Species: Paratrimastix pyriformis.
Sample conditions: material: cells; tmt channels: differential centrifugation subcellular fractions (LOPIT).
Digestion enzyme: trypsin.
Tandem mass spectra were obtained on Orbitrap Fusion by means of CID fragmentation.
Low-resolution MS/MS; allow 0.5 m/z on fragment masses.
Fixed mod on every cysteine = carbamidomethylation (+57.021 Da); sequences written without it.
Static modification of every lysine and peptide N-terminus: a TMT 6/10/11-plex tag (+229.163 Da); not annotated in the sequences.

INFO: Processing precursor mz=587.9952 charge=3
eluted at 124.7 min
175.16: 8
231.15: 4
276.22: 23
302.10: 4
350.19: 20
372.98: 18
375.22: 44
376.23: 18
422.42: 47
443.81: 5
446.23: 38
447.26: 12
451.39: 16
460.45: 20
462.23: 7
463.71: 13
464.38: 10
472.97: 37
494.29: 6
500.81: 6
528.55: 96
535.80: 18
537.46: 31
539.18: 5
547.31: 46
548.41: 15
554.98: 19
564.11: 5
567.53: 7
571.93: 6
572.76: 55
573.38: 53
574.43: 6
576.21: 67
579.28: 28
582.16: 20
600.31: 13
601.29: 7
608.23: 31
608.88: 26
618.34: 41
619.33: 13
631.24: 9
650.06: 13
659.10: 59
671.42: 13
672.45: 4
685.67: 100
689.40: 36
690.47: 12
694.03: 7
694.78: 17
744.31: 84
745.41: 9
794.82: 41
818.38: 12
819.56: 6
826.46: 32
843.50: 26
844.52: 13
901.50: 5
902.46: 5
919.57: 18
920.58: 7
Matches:
1) SAGWLVTEAATAVTR: 0.99
Mods: only the fixed ones | Bond coverage: 10 of 14 | Source protein: Narbonolide/10-deoxymethynolide synthase PikA1 (PAPYR_8948, A0ABQ8U9J5) | Residues: 4195-4209 | Order taken from the database: S1-W4, L5-V6
Peak annotations: 175.16 [y1+]; 276.22 [y2+]; 375.22 [y3+]; 446.23 [y4+]; 447.26 [y4+ isotope]; 451.39 [y9-H2O++]; 460.45 [y9++]; 463.71 [b7-H2O++]; 472.97 [b7++]; 500.81 [y10-H2O++]; 528.55 [b8-H2O++]; 537.46 [b8++]; 547.31 [y5+]; 548.41 [y5+ isotope]; 572.76 [b9++]; 582.16 [p-H2O+++]; 600.31 [y6-H2O+]; 608.23 [b10++]; 618.34 [y6+]; 619.33 [y6+ isotope]; 631.24 [b4+]; 650.06 [b11-H2O++]; 659.10 [b11++ or y12++]; 671.42 [y7-H2O+]; 672.45 [y7-H2O+ isotope]; 689.40 [y7+]; 690.47 [y7+ isotope]; 744.31 [b13++ or b5+]; 794.82 [b14++]; 818.38 [y8+]; 819.56 [y8+ isotope]; 843.50 [b6+]; 844.52 [b6+ isotope]; 901.50 [y9-H2O+]; 919.57 [y9+]; 920.58 [y9+ isotope]